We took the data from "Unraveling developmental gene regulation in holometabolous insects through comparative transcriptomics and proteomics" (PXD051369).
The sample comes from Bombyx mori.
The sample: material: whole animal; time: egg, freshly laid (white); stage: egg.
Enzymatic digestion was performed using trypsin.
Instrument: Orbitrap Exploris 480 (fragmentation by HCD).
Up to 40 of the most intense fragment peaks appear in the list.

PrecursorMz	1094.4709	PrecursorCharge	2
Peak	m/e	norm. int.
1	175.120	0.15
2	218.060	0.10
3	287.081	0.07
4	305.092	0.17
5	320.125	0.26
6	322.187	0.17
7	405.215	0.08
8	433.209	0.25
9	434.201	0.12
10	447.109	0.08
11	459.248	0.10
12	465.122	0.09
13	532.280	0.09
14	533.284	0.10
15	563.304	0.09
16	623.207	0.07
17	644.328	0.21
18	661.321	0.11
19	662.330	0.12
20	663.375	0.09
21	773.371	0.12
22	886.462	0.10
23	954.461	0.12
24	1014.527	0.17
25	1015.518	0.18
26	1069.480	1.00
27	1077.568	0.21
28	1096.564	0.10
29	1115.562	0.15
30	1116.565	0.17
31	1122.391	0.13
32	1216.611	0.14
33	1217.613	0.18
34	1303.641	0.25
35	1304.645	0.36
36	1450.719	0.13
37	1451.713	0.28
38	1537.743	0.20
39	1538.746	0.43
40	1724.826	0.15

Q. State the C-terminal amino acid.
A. R (arginine).

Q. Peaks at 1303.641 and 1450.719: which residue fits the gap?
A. The match is phenylalanine (F): gap 147.078, residue mass 147.068.

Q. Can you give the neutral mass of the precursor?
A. 2186.927 Da, the result of (m/z minus 1.00728) times 2.

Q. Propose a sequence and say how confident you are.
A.
- C[Carbamidomethyl]GSC[Carbamidomethyl]WSFSTTGALEGQHFR (firm, 99%)

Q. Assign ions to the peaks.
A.
  175.12 y_1
  218.06 b_2
  287.08 b_3-H2O
  305.09 b_3
  322.19 y_2
  447.11 b_4-H2O
  459.25 y_3
  465.12 b_4
  644.33 y_5
  773.37 y_6
  886.46 y_7
  1115.56 y_10
  1116.57 y_10 isotope
  1216.61 y_11
  1217.61 y_11 isotope
  1303.64 y_12
  1304.65 y_12 isotope
  1450.72 y_13
  1537.74 y_14

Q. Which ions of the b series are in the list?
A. b2, b3 and b4.